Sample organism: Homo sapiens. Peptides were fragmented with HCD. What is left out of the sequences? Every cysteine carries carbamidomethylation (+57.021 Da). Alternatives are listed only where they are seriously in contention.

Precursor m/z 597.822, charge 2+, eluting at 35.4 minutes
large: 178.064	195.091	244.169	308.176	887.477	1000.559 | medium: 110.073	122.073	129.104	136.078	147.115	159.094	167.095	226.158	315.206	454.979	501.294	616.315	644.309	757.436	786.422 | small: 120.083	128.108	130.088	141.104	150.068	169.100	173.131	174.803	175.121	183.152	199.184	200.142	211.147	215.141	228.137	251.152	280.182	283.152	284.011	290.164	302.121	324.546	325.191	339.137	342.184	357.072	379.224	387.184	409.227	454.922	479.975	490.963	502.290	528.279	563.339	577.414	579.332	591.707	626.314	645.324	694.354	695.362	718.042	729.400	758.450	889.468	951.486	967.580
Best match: GHITGIDWAPK
Reliability: 99%
Modified residues: none | Share of listed intensity explained: 72% | Cleavages seen: 9 of 10 | Source protein: Actin-related protein 2/3 complex subunit 1A (ARPC1A, Q92747)
Explained peaks:
y(1) 147.12
y(2) 244.17
y(3) 315.21
y(4) 501.29
y(5) 616.32
y(6) 729.40
y(7) 786.42
y(8) 887.48
y(9) 1000.56
b(2) 195.09
b(3) 308.18
b(4) 409.23
b(6) 579.33
b(6) 2+ 290.16
b(7) 694.35
b(9) 951.49
y(1)-H2O 129.10
y(1)-NH3 130.09
y(2)-H2O 226.16
a(2) 167.10
a(3) 280.18
internal AP-CO 141.10
internal AP 169.10
internal IT 215.14
internal HI 251.15
immonium H 110.07
immonium W 159.09